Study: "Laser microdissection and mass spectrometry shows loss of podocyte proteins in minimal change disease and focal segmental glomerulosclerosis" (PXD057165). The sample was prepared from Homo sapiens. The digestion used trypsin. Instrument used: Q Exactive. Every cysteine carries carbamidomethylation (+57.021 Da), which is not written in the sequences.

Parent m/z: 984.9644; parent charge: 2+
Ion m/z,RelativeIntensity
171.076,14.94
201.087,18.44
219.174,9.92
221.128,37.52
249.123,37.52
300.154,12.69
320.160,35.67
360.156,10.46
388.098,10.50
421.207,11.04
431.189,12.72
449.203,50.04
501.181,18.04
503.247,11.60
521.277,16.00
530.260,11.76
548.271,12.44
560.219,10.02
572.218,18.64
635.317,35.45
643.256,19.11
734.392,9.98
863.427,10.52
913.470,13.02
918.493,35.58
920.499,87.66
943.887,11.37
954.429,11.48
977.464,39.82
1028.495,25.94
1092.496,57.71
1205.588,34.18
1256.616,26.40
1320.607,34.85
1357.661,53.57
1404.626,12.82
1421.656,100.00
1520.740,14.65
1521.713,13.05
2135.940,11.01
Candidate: TFAEVTDLDNEVNNM(ox)LK (99%)
Mods: oxidation on M15 | Chemical formula: C83H133N21O32S | Precursor error: -0.2 ppm | Backbone bonds with an ion: 12 of 16 | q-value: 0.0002 | Organism: Homo sapiens | Precursor neutral mass: 1967.914 Da | Stretches of unproven order: T1-F2, N14-K17
Fragment annotation: 521.277 y4, 635.317 y5, 734.392 y6, 863.427 y7, 977.464 y8, 1092.496 y9, 1205.588 y10, 1320.607 y11, 1421.656 y12, 249.123 b2, 320.160 b3, 449.203 b4, 548.271 b5, 913.470 y8-CH4SO, 1028.495 y9-CH4SO, 1256.616 y11-CH4SO, 1357.661 y12-CH4SO, 1404.626 y12-NH3, 431.189 b4-H2O, 530.260 b5-H2O, 221.128 a2, 421.207 a4, 201.087 internal AE, 300.154 internal AEV